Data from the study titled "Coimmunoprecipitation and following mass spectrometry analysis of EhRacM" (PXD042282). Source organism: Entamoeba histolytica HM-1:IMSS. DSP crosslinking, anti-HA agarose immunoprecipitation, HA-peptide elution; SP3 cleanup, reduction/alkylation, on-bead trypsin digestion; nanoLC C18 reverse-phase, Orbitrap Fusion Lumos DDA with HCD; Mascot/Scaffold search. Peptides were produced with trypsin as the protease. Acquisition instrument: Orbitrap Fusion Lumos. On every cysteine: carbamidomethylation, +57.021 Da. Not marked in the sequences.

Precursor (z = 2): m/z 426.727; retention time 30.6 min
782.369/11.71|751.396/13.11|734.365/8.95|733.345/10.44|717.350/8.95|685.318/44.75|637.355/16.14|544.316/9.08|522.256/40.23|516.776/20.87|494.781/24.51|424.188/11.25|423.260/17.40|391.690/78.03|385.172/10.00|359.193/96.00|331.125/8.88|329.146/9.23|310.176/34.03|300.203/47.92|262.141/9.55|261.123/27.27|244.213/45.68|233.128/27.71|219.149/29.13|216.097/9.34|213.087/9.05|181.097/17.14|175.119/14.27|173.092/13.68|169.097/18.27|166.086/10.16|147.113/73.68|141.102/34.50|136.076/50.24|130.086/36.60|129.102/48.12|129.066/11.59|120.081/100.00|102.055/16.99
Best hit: TNDVIYK
Posterior probability: 0.99
Molecular formula: C38H61N9O13
Calculated mass: 851.4389 Da
Cleavages seen: 6 of 6
From protein: Uncharacterized protein (EHI_004580, C4LYR8)
Location: 25-31
Protein's organism: Entamoeba histolytica
Identified fragments: 129.102 [y1-H2O], 130.086 [y1-NH3], 136.076 [Imm-Y], 147.113 [y1], 216.097 [b2], 310.176 [y2], 329.146 [int. NDV], 331.125 [b3], 423.260 [y3], 637.355 [y5], 734.365 [y6-NH3], 751.396 [y6]
Another precursor seems to contribute: APYYPDK (2+, m/z 427.21): 169.097 [b2], 262.141 [y2], 359.193 [y3], 522.256 [y4], 685.318 [y5], 782.369 [y6]